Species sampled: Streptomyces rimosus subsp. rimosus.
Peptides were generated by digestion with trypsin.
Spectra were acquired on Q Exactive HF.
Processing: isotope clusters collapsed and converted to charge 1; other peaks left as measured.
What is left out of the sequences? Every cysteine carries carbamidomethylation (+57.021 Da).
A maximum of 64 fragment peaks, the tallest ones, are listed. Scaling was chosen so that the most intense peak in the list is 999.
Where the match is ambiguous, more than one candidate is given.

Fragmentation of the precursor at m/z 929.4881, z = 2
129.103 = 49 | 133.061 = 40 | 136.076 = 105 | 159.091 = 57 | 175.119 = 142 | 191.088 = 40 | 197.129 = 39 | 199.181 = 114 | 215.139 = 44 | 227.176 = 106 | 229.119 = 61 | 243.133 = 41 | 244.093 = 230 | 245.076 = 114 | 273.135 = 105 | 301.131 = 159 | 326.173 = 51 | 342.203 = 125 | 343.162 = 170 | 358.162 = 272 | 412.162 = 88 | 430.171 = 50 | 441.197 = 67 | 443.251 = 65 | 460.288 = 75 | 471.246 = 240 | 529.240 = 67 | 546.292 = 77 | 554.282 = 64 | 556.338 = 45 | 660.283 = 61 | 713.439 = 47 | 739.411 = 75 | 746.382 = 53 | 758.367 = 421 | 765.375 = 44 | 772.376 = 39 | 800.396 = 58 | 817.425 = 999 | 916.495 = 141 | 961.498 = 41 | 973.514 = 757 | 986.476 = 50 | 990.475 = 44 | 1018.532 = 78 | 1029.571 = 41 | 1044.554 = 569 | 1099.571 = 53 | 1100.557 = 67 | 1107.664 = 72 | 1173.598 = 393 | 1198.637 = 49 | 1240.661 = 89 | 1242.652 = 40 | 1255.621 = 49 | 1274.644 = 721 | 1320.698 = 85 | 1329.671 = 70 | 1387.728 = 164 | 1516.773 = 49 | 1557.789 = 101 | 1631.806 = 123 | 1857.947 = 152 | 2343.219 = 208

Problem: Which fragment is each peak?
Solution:
y1 +R: 175.12
y4 +LAT: 460.29
y7 +PME: 817.43
y8 +V: 916.50
y9 +G: 973.51
y10 +A: 1044.55
y11 +E: 1173.60
y12 +T: 1274.64
y13 +L: 1387.73
y14 +E: 1516.77
y15 +D: 1631.81
b2 +IL: 227.18
b3 +D: 342.20
b4 +E: 471.25
y7-NH3: 800.40
a2: 199.18
a4: 443.25
internal-VP: 197.13
internal-LT: 215.14
internal-LD: 229.12
internal-EL: 243.13
internal-DE: 245.08
internal-LDE: 358.16

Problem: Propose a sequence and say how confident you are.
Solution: ILDELTEAGVPMELATR
Confidence in the match: 99%

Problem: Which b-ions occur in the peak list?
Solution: b2, b3 and b4.

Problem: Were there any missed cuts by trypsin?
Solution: Count: 0.

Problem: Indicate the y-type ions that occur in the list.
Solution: y1, y4, y7, y8, y9, y10, y11, y12, y13, y14 and y15.

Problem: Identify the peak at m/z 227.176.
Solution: Identity of m/z 227.176: b2 - the first 2 residues (IL), charge 1+.